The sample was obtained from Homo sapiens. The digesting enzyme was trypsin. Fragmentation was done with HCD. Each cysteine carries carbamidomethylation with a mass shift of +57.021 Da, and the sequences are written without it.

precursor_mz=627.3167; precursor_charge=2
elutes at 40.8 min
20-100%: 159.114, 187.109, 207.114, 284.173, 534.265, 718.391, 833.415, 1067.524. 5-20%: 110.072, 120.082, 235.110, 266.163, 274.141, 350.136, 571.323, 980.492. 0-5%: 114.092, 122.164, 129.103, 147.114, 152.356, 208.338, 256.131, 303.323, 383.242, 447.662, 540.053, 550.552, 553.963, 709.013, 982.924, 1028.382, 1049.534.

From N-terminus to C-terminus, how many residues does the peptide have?
Peptide length = 11 residues.

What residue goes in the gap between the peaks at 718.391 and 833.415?
The match is asparagine (N) with deamidation: gap 115.024, residue mass 115.027.

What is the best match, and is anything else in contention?
SVSFN[+0.9840]FSTVHK [near certain]

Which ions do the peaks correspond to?
imm(H) 110.072; imm(F) 120.082; y1-H2O 129.103; y1 147.114; a2 159.114; b2 187.109; int(SF-CO) 207.114; int(SF) 235.110; b3-H2O 256.131; y2-H2O 266.163; b3 274.141; y2 284.173; int(SFN[+0.9840]) 350.136; y3 383.242; y9++ 534.265; y5 571.323; y6 718.391; y7 833.415; y8 980.492; y9 1067.524

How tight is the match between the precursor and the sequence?
Theoretical m/z 627.3117; mass error +8.0 ppm.

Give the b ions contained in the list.
b2 and b3.

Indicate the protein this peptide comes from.
Putative C-type lectin-like domain family 1 (CLECL1P, Q8IZS7), residues 105 to 115.

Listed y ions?
y1, y2, y3, y5, y6, y7, y8 and y9.